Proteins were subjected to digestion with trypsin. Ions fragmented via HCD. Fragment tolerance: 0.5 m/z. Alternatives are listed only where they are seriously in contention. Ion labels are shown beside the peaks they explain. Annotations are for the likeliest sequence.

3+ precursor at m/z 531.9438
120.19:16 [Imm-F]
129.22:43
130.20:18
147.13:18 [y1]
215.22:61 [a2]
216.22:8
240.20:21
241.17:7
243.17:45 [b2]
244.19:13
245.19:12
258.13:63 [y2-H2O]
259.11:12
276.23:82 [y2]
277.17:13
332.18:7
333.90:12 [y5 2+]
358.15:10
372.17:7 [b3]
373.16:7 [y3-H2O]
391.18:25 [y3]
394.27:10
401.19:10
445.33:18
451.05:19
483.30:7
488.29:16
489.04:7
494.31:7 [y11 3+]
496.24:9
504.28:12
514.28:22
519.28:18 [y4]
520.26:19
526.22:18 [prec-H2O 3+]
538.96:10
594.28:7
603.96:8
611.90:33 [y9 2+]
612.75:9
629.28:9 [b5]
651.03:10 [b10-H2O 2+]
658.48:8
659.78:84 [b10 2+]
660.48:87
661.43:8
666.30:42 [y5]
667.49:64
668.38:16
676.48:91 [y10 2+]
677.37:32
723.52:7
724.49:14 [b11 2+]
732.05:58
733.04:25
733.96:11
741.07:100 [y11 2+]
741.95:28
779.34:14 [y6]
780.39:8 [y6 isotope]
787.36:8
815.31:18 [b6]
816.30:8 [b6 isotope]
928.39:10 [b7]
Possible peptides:
1. LEEKEWLFKDEK (confident, 99%)
Formula: C74H112N16O23
Precursor error: +0.6 ppm
Share of listed intensity explained: 54%
Backbone bonds with an ion: 10 of 11
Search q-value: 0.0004
Measured neutral mass: 1592.810 Da
Residues the ladder does not order: K4-E5